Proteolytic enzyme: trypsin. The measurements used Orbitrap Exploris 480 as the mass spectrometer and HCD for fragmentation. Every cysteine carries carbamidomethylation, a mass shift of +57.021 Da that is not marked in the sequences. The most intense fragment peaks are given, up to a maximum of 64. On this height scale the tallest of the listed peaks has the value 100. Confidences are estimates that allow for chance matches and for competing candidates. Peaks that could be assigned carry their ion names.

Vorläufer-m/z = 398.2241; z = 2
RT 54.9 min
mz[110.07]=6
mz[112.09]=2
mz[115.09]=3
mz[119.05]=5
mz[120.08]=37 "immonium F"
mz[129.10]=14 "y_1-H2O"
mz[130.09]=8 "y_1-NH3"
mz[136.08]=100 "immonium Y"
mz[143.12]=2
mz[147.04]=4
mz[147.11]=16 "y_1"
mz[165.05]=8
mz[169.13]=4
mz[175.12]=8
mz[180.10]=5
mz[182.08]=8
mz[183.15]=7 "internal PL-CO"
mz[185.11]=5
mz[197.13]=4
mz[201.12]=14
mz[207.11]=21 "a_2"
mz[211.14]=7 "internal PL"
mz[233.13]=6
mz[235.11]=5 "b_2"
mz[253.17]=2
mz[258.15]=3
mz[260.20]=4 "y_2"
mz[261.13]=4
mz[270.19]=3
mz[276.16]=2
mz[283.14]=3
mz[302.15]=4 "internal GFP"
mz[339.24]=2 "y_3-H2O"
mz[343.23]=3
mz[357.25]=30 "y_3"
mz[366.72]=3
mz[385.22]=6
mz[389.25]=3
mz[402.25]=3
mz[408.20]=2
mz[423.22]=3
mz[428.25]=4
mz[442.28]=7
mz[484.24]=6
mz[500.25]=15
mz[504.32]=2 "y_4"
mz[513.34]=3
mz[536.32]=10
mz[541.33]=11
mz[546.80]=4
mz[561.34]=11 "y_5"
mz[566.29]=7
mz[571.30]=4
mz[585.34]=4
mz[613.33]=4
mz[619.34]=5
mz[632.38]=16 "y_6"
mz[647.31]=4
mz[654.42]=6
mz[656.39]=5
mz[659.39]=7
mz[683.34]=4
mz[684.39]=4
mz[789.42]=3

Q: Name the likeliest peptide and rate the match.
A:
1) YAGFPLK 99%

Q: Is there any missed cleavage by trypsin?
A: No.

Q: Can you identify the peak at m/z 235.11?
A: m/z 235.11 is labelled b_2, which refers to the first 2 residues (YA), charge 1+.